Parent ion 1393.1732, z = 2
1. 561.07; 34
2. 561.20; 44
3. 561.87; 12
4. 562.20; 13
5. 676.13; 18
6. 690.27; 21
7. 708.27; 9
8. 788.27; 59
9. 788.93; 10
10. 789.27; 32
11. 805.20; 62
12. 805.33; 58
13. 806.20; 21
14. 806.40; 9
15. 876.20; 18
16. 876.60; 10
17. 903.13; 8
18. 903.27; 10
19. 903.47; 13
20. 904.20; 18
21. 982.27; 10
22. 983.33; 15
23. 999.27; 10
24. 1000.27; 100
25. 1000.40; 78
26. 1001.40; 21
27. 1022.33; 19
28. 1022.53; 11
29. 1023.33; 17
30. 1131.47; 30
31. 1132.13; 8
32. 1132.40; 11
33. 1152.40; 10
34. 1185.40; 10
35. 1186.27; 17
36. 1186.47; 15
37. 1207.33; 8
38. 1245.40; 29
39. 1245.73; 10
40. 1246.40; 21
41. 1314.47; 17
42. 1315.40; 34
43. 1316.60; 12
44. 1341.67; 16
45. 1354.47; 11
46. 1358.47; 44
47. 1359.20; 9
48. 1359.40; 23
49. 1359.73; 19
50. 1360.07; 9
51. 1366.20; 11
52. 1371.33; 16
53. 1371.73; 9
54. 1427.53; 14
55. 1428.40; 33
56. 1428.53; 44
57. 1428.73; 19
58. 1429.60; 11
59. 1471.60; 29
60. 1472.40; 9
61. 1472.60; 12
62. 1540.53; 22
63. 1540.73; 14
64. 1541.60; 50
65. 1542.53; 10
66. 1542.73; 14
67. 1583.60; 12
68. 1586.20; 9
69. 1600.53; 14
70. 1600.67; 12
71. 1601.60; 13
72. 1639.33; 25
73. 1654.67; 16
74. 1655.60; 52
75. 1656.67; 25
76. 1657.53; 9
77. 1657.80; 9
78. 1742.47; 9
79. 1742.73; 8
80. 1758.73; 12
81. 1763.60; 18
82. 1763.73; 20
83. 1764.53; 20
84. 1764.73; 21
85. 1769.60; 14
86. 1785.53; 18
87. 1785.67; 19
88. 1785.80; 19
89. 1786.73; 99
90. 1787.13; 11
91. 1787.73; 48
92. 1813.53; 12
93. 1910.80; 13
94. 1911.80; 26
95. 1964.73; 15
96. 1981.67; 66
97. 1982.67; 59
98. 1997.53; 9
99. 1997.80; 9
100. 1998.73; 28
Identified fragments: y8 (1000.27), y16 (1981.67), y16+i (1982.67), y11 (1358.47), y4 (561.20), y9 (1131.47), y12 (1471.60), y10 (1245.40), b10 (1540.53), b3 (690.27), y14+i (1764.53), y14 (1763.73), b12 (1785.67), b6 (1022.33), y5 (676.13), b8 (1314.47), b11 (1654.67), y8-NH3 (983.33), y16-NH3 (1964.73), b9 (1427.53), y13 (1600.53), y15 (1910.80), y7 (903.47), y13-NH3 (1583.60), b7 (1185.40)
Potential peptides: {"[+304.2071]-EQQNAFYEILNMPNLN[+0.9840]EEQR": "60%", "[+304.2071]-EQQNAFYEILNMPN[+0.9840]LNEEQR": "35%"}
Source protein: Immunoglobulin G-binding protein A (spa, P38507) | Position in protein: 161-180

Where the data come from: The sample under study is from Homo sapiens. Dual cross-linking (DSG, formaldehyde), feeder depletion, nuclear chromatin sonication, anti-PCGF3+5 immunoprecipitation, on-bead trypsin digestion, TMT 16-plex labelling (qPLEX-RIME), Orbitrap Fusion Lumos LC-MS/MS; processed in Proteome Discoverer. Conditions of this sample: material: pluripotent stem cell chromatin; extract: anti-PCGF3+5 chromatin immunoprecipitation (RIME). Proteolysis was carried out with trypsin. Peptides were fragmented with CID and the spectra were recorded on Orbitrap Fusion Lumos. Fragments were measured at unit resolution, so match them within 0.5 m/z.